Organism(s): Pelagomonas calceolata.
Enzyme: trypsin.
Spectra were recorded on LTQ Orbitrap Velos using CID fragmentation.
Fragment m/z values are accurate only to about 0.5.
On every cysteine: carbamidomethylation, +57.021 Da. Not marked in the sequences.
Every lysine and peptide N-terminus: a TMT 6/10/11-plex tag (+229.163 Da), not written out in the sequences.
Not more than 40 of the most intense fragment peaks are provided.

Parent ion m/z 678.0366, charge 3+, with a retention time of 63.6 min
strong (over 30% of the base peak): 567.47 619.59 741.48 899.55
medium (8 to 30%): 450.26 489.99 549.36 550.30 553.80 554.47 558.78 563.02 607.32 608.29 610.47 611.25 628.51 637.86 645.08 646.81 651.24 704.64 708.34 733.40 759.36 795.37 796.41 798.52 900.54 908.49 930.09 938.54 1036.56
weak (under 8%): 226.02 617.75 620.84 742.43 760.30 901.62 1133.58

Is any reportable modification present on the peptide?
Yes, this peptide has oxidation on M15.

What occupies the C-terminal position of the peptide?
Arginine, i.e. R.

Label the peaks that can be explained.
550.30 = y4, 607.32 = y5, 708.34 = y6, 795.37 = y7, 908.49 = y8, 1036.56 = y9, 1133.58 = y10, 567.47 = y10^2+, 617.75 = y11^2+, 646.81 = y12^2+, 628.51 = b4, 741.48 = b5, 798.52 = b6, 899.55 = b7, 450.26 = b7^2+, 563.02 = b9^2+, 619.59 = b10^2+, 489.99 = b8-18^2+, 553.80 = b9-18^2+, 704.64 = b12-18^2+, 558.78 = y10-17^2+ or y10-18^2+, 610.47 = b10-18^2+ or b4-18, 608.29 = y5 isotope, 742.43 = b5 isotope, 796.41 = y7 isotope, 900.54 = b7 isotope

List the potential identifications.
1) IVDALGTPQLSTGDM(ox)LR - confident, 99%

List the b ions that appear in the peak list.
b4, b5, b6, b7, b9 and b10.

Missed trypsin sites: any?
Zero missed sites.

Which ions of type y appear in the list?
y4, y5, y6, y7, y8, y9, y10, y11 and y12.